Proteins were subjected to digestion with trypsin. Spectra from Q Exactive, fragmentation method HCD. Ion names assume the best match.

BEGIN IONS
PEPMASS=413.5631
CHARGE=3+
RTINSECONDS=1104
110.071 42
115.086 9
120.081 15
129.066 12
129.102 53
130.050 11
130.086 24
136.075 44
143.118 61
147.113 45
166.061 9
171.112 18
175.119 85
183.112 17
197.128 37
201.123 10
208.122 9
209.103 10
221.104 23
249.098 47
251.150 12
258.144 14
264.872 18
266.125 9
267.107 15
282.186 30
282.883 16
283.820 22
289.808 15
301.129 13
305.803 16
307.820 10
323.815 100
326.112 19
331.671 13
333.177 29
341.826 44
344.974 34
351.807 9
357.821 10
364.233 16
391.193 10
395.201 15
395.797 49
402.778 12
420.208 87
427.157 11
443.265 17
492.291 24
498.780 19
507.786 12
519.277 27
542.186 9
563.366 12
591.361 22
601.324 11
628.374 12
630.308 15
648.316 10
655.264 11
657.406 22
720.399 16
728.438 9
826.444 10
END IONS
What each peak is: 147.113 (y1 +K); 333.177 (y3 +GE); 420.208 (y4 +S); 519.277 (y5 +V); 648.316 (y6 +E); 364.233 (b3 +LLH); 492.291 (b5 +AG); 591.361 (b6 +V); 720.399 (b7 +E); 129.102 (y1-H2O); 130.086 (y1-NH3); 258.144 (y2-H2O); 630.308 (y6-H2O); 563.366 (a6); 266.125 (int. HAG); 110.071 (imm(H))
Interpretation: LLHAGVEVSGEK, 0.99
Chemical formula: C54H91N15O18
Matched intensity: 30%
Cleavages seen: 7 of 11
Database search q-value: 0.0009
Residues whose order the peaks leave open: L1-H3, A4-G5, G10-E11